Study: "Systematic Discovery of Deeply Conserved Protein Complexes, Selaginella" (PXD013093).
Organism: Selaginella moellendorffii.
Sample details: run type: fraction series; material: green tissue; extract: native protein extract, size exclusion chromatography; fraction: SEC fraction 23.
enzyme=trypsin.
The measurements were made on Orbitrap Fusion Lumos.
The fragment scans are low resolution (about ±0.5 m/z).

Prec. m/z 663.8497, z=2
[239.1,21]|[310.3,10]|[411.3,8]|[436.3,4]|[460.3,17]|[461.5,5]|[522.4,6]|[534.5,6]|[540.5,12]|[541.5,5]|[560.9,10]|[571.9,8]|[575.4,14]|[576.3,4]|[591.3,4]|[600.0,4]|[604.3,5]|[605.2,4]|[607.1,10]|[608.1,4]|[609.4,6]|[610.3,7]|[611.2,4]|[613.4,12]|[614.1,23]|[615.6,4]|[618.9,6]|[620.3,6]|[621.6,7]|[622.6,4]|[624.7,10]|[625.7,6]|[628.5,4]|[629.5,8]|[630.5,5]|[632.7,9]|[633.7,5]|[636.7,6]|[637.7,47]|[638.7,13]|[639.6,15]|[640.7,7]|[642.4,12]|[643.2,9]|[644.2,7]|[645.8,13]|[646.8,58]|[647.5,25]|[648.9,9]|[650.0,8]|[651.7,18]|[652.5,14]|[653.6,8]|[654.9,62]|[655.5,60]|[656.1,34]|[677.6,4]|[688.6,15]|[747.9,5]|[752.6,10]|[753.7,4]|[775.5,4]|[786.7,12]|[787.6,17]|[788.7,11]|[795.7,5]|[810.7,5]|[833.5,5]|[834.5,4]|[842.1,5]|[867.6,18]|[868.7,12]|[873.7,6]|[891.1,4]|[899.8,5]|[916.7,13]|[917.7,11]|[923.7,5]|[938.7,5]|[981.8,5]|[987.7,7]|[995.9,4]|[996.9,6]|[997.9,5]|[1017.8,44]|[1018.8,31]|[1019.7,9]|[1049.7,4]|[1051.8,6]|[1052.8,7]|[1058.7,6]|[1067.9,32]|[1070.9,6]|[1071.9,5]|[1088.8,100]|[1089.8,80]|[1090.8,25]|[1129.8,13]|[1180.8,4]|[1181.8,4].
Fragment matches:
ion	m/z
y4	460.3
y5	575.4
y6	688.6
y7	787.6
y8	916.7
y9	1017.8
y10	1088.8
b3	310.3
b4	411.3
b5	540.5
b6	639.6
b7	752.6
b8	867.6
b10	1051.8
b11	1180.8
b5-H2O	522.4
b6-H2O	621.6
parent-H2O²⁺	654.9
y4 iso1	461.5
b5 iso1	541.5
y5 iso1	576.3
b6 iso1	640.7
b7 iso1	753.7
b8 iso1	868.7
y9 iso1	1018.8
y10 iso1	1089.8
Candidate: THATEVLDLAEK
Posterior probability: 99%
Calculated monoisotopic mass: 1325.6827 Da
Mass error: +1.6 ppm
Bonds covered: 9 of 11
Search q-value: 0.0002
Source protein: Divinyl ether synthase CYP74M3 (CYP74M3, D8QZ31)